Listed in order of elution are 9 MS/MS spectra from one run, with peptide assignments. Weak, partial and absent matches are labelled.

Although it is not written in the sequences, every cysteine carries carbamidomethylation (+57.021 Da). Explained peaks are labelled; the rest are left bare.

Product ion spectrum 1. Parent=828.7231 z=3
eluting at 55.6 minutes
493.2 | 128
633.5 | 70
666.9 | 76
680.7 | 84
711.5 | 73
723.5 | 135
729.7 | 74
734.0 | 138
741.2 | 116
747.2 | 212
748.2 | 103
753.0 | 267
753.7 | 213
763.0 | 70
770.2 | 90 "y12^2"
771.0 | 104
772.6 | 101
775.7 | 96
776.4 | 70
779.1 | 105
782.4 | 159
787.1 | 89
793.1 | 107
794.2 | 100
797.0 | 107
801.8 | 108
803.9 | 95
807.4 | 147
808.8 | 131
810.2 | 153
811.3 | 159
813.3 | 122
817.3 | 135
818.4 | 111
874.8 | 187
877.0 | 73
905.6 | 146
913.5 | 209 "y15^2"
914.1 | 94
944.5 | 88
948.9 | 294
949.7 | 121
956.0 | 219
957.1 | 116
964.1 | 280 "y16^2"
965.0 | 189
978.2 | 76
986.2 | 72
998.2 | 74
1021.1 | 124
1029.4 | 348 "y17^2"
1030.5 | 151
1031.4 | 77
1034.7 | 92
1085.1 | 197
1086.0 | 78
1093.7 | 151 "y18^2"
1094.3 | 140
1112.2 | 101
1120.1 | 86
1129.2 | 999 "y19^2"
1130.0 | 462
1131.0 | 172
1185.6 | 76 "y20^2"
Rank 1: ILAQMTGTEYM(ox)QDPDEEALRR isolated at M+1
Confidence: 0.85
Calculated mass: 2482.1468 Da

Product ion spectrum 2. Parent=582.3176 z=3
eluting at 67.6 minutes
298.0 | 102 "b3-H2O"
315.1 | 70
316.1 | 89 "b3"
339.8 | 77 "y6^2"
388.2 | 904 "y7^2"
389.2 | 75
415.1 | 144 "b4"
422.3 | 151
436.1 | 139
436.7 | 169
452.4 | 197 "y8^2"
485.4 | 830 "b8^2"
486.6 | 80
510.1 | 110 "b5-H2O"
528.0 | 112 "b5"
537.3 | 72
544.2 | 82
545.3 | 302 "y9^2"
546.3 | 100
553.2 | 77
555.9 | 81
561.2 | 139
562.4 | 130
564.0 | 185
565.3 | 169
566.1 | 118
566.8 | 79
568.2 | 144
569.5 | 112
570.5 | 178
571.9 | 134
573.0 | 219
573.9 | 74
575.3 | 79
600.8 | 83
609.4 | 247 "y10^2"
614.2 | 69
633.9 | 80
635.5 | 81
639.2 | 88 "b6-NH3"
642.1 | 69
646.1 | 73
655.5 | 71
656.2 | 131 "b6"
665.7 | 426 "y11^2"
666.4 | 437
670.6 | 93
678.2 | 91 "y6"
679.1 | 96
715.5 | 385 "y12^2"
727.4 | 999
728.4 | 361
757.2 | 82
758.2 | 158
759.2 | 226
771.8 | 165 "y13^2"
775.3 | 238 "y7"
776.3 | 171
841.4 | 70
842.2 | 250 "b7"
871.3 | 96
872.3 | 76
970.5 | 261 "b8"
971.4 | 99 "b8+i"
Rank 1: N(deam)SLVLQWKPPVYSGR
Confidence: 0.98
Calculated mass: 1743.9308 Da; Error: +0.1 ppm

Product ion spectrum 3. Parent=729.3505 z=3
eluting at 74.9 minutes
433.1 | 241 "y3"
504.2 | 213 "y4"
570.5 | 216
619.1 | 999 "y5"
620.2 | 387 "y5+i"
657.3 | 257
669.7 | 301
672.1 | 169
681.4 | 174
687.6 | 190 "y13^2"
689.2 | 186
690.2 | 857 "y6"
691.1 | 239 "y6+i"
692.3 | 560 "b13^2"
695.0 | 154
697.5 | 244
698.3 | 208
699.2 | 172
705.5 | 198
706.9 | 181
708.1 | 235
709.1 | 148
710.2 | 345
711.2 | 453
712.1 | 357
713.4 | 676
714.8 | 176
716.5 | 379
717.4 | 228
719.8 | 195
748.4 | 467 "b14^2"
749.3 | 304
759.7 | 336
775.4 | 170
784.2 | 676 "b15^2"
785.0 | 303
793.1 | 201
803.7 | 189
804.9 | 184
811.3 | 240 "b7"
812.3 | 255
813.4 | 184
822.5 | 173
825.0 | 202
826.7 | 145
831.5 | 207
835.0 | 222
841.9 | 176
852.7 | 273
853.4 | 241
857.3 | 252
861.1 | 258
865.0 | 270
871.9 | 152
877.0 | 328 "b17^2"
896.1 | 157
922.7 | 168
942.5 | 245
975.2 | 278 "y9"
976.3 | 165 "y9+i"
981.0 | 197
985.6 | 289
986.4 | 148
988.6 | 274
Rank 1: NDLQLQVQAEADGLADAEER isolated at M+1
Confidence: 0.80

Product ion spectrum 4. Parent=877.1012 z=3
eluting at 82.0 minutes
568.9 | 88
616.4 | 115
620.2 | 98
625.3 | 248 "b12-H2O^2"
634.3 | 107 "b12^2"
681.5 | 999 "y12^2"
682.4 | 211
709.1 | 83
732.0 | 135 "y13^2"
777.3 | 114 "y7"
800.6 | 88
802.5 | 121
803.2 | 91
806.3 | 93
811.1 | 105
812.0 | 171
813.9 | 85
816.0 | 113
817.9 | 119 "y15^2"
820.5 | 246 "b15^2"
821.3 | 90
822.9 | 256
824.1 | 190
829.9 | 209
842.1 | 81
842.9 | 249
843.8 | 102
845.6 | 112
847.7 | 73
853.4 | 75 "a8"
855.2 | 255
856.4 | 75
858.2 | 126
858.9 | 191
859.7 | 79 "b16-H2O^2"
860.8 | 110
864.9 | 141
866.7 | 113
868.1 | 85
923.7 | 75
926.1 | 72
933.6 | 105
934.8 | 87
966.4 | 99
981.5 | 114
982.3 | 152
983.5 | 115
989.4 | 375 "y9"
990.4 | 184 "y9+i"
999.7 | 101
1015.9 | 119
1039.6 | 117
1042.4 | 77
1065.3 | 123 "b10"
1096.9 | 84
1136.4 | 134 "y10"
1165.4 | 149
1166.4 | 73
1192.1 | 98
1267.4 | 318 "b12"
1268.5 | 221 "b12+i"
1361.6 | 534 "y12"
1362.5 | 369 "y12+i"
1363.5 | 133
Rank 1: GHNGWVTQ(deam)IATTPQFPDMILSASR isolated at M+1
Confidence: 0.60

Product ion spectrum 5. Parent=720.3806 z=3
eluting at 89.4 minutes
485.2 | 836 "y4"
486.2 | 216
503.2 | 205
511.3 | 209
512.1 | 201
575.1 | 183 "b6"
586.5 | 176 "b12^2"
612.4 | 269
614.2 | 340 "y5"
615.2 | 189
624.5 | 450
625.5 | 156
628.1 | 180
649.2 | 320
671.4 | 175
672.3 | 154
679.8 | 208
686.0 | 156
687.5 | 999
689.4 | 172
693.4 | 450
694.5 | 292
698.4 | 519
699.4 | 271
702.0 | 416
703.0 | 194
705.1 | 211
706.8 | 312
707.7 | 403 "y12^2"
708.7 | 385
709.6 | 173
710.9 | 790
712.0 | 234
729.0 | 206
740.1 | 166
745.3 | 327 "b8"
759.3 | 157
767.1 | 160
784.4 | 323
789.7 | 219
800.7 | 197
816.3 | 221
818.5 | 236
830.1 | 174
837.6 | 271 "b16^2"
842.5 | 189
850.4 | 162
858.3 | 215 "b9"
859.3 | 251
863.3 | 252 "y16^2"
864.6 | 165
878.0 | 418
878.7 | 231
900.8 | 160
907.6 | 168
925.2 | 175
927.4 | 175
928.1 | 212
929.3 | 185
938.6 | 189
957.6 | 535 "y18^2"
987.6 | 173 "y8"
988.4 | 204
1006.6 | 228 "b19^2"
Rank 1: MITSAAGIISLLDEEEPQLK isolated at M+1
Confidence: 0.35

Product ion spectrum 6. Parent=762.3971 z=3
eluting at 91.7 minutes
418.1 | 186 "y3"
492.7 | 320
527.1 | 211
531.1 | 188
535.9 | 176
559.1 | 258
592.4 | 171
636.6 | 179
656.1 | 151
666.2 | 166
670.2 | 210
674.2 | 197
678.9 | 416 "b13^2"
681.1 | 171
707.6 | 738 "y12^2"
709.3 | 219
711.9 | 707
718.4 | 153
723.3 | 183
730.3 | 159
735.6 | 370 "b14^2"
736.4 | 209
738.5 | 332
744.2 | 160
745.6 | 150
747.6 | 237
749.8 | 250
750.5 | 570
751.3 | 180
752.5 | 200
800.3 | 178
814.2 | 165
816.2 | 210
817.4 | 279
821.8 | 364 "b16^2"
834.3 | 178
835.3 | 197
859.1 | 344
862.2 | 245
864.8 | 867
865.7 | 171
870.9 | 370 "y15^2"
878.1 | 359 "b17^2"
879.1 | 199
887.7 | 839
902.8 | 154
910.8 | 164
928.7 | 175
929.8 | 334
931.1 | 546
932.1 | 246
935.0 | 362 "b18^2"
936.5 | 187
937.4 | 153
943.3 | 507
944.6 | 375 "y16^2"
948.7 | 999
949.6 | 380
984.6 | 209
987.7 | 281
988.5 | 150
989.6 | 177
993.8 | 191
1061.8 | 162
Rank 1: VGIGAFPTEQINEIGDLLQN(deam)R
Confidence: 0.55
Runners-up: VGIGAFPTEQINEIGDLLQ(deam)NR (prob. 0.25)
The peaks do not settle the modification site.

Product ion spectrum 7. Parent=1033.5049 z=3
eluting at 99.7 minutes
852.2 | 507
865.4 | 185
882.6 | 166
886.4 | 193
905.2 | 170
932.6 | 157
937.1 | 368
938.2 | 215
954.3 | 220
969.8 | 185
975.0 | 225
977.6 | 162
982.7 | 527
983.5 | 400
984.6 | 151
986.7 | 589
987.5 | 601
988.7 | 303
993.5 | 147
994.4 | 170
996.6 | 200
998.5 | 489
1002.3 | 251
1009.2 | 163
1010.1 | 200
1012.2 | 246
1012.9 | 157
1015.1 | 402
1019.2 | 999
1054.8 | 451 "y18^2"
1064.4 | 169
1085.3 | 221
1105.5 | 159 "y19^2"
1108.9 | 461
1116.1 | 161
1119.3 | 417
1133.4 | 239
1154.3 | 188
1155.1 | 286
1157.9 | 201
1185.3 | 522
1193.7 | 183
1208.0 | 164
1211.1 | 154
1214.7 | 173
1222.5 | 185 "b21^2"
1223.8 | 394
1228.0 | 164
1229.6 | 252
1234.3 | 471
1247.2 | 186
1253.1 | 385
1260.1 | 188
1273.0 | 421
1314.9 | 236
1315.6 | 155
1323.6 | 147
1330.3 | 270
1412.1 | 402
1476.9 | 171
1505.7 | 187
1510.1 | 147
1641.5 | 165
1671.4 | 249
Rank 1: YQVFFFGTHETAFLGPKDLFPYEESK isolated at M+1
Confidence: 0.25
Runners-up: MAHFSSEDEVMLQAM(ox)LRQLFQSVKEK (prob. 0.20)

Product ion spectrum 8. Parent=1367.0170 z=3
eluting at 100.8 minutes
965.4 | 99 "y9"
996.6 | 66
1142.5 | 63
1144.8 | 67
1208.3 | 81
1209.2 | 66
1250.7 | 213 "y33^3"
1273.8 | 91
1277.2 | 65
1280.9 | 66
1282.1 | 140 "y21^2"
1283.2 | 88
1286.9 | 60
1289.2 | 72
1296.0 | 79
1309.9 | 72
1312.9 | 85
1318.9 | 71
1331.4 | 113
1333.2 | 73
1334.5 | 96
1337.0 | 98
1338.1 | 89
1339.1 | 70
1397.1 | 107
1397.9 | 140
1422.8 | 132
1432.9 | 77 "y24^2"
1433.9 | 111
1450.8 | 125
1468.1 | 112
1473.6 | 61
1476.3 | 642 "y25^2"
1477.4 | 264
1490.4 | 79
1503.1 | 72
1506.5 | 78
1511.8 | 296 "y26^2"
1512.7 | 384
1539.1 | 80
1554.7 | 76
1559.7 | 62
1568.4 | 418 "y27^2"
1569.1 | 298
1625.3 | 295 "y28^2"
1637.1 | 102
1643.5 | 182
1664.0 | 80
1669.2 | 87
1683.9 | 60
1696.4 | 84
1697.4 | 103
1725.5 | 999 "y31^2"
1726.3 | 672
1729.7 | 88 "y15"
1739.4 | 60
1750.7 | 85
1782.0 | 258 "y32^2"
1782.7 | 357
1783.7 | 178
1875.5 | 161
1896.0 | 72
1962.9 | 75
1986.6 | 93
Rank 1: YSVWIGGSILASLSTFQQMWITKQEYDEAGPSIVHR isolated at M+1
Confidence: 0.45
Runners-up: YSVWIGGSILASLSTFQ(deam)QMWITKQEYDEAGPSIVHR (prob. 0.05)
The 1 Da shift has two readings: isotope or deamidation.

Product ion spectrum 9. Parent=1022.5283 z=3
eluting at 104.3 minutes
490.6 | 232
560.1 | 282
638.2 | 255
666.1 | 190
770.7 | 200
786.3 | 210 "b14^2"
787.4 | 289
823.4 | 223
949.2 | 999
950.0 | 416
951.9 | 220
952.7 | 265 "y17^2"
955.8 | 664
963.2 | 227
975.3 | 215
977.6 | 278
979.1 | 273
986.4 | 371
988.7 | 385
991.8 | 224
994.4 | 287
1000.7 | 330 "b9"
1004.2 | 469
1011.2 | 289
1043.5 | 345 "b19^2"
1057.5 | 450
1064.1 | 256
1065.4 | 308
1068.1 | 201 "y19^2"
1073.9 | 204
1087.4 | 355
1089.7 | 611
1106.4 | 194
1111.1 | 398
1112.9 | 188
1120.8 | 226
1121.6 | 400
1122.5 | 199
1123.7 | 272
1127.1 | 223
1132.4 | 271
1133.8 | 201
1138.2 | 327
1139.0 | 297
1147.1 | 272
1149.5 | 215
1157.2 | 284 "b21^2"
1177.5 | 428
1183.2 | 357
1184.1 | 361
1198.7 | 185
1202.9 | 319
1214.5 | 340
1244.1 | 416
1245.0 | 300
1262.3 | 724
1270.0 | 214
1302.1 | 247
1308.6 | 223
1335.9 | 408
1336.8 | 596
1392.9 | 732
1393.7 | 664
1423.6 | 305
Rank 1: VISRWSSLACNIALDAVKTVQFEENGR isolated at M+2
Confidence: 0.40

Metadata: The sample was digested using trypsin. Ions fragmented via CID. Fragments were measured at unit resolution, so match them within 0.5 m/z.